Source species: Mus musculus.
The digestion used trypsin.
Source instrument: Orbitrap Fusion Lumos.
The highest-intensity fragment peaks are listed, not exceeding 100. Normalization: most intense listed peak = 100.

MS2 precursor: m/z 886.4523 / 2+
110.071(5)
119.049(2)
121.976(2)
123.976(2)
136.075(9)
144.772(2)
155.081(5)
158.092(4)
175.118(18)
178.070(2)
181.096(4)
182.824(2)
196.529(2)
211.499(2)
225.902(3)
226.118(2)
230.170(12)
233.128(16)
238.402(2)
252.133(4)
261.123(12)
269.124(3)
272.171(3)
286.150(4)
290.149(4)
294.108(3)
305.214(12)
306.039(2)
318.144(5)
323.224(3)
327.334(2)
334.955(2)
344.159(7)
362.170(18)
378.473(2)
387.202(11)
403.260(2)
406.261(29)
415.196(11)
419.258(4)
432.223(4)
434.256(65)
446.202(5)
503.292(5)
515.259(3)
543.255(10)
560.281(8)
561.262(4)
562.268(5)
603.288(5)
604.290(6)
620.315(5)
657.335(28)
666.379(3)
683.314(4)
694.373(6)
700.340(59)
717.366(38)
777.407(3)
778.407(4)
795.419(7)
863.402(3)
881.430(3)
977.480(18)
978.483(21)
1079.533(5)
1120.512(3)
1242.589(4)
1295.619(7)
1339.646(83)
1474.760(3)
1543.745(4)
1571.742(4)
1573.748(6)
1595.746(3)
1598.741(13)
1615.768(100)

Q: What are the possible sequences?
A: (+304.21)-EPYTPYPPGYQR
Conf.: near certain

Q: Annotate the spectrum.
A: 136.075 imm. Y, 158.092 y1-NH3, 175.118 y1, 252.133 internal PPG, 286.150 y2-NH3, 305.214 tag ion, 318.144 internal PGY, 344.159 internal PYT-H2O, 362.170 internal PYT, 406.261 a1, 415.196 internal YPPG, 434.256 b1, 446.202 internal PGYQ, 543.255 internal PPGYQ, 603.288 y5-NH3, 620.315 y5, 666.379 a3, 694.373 b3, 700.340 y6-NH3, 717.366 y6, 777.407 b4-H2O, 795.419 b4, 863.402 y7-NH3, 977.480 y8, 978.483 y8+i

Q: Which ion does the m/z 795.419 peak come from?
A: You are looking at b4 at m/z 795.419, which corresponds to the first 4 residues (EPYT), charge 1+.

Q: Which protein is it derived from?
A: FAT atypical cadherin 1 (Fat1, A0A1L1SQU7), residues 4571 to 4582.

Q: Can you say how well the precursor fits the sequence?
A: A theoretical m/z of 886.4524 puts the error at -0.1 ppm.